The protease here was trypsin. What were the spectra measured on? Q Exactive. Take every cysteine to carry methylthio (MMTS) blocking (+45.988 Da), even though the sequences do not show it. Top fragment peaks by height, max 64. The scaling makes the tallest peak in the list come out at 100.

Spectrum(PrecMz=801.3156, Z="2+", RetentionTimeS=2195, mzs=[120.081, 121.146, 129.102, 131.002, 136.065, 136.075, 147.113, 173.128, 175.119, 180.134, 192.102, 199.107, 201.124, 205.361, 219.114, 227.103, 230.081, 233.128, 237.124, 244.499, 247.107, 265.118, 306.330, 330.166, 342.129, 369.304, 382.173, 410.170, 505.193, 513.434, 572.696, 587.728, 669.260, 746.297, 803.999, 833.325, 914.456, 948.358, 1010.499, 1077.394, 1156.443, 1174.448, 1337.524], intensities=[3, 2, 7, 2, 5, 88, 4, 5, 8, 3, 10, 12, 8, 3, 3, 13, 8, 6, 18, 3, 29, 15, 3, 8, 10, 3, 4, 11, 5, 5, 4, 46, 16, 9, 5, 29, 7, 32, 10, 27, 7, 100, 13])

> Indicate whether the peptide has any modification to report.
No, nothing to report.

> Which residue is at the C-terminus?
Arginine (R)

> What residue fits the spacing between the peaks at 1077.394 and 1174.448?
The peaks are 97.054 apart, matching proline (P) with residue mass 97.053.

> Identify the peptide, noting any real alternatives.
1) YTYPEDSGTYTCR: 0.99

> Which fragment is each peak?
1174.448 = y10; 136.075 = imm(Y); 587.728 = y10^2+; 948.358 = y8; 833.325 = y7; 247.107 = b2-H2O; 1077.394 = y9; 237.124 = a2; 669.260 = y11^2+; 265.118 = b2; 1337.524 = y11; 227.103 = internal PE; 199.107 = internal PE-CO; 410.170 = b3-H2O; 342.129 = internal PED; 746.297 = y6; 175.119 = y1; 1156.443 = y10-H2O; 505.193 = internal YPED

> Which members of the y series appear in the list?
y1, y6, y7, y8, y9, y10 and y11.

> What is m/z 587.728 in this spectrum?
The annotation at m/z 587.728 is y10^2+, which stands for the last 10 residues (PEDSGTYTCR), charge 2+.